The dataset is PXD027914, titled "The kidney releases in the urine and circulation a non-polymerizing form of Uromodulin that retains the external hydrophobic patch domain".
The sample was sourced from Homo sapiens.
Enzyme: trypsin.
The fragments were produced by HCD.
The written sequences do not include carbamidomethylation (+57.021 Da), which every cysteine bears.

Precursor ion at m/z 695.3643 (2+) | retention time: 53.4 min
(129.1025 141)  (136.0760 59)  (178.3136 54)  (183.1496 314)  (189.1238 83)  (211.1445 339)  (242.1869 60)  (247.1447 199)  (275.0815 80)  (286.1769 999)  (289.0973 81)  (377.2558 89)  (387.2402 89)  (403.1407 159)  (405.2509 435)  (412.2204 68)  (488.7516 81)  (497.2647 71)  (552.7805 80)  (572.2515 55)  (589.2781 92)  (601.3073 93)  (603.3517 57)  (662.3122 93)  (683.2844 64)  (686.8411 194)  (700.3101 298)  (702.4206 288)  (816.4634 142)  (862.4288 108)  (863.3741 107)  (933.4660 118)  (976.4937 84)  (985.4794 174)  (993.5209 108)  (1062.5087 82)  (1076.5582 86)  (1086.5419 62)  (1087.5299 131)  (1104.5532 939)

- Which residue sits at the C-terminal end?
  Glycine (G).

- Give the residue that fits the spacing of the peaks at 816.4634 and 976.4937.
  The gap comes to 160.0303. The residue that fits is cysteine (C) with carbamidomethylation, residue mass 160.0306.

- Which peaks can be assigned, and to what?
  y2 +LG at 189.1238 | y3 +P at 286.1769 | y9 at 985.4794 | b2 +KI at 242.1869 | b3 +Y at 405.2509 | b5 +PT at 603.3517 | b6 +V at 702.4206 | b7 +N at 816.4634 | b8 +C at 976.4937 | b8 2+ at 488.7516 | b9 +Q at 1104.5532 | b9 2+ at 552.7805 | b10 2+ +P at 601.3073 | b3-H2O at 387.2402 | b9-H2O at 1086.5419 | b9-NH3 at 1087.5299 | a3 at 377.2558 | a9 at 1076.5582 | internal PL-CO at 183.1496 | internal PL at 211.1445 | internal NC at 275.0815 | internal CQ at 289.0973 | internal NCQ at 403.1407 | internal PTVN at 412.2204 | internal PTVNC at 572.2515 | internal PTVNCQ at 700.3101 | imm(Y) at 136.0760

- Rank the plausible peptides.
    KIYPTVNCQPLG: 0.99

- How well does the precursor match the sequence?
  By calculation the m/z is 695.3634, which means an error of +1.3 ppm.

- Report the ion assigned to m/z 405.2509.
  The ion b3 gives the peak at m/z 405.2509; it corresponds to the first 3 residues (KIY), charge 1+.

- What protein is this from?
  Kininogen-1 (KNG1, P01042), residues 363 to 374.